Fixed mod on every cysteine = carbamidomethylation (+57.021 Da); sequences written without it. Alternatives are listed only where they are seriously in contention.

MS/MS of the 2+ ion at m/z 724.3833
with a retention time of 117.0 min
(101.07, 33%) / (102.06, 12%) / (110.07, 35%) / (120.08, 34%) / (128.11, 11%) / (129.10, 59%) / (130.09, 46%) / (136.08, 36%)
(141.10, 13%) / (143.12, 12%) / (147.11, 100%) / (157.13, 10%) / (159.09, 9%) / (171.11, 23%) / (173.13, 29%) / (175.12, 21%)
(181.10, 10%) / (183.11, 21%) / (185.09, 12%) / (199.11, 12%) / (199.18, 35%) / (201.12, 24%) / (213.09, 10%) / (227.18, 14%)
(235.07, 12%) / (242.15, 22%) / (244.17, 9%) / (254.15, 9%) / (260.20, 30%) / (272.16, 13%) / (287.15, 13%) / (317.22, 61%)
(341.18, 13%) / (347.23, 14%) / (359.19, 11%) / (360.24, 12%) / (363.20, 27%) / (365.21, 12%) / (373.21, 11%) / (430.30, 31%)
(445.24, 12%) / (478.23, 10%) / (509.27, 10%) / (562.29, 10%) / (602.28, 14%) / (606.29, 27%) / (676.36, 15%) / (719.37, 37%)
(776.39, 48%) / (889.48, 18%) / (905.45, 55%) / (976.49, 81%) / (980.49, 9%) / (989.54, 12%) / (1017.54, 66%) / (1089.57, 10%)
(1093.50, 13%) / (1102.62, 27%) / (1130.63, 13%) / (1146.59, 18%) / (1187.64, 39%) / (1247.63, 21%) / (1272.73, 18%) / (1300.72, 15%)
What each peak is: y(8) (976.49); y(7) (905.45); y(6) (719.37); Q immonium (101.07); a(2) (173.13); y(3) (363.20); y(5) (606.29); b(2) (201.12); internal GIA (242.15); y(11) (1247.63); b(2)-H2O (183.11); y(1) (175.12); y(10) (1146.59); b(4)-H2O (341.18); internal TTGI (373.21); b(4) (359.19); y(9) (1089.57); y(4) (478.23); W immonium (159.09)
ID: VTTGIAWLQDSTR
Probability: 0.99
Other possibilities: none close
PTMs: none
Mass error: +3.7 ppm
Cleavages seen: 10 of 12
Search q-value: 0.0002
Taxon: Caenorhabditis elegans
Observed mass: 1446.752 Da
Stretches of unproven order: V1-T2, S11-T12
Further peaks fit a co-eluting peptide: FRETIELQIGLK, 2+, precursor 723.92. Ions: y(1) (147.11); y(2) (260.20); y(3) (317.22); y(4) (430.30); b(6) (776.39); b(7) (889.48); b(8) (1017.54); b(9) (1130.63); b(10) (1187.64)

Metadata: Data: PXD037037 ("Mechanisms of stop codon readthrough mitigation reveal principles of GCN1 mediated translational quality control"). Organisms in this study: Caenorhabditis elegans and Homo sapiens. The sample was digested using trypsin. Instrument and fragmentation method: Q Exactive HF, HCD.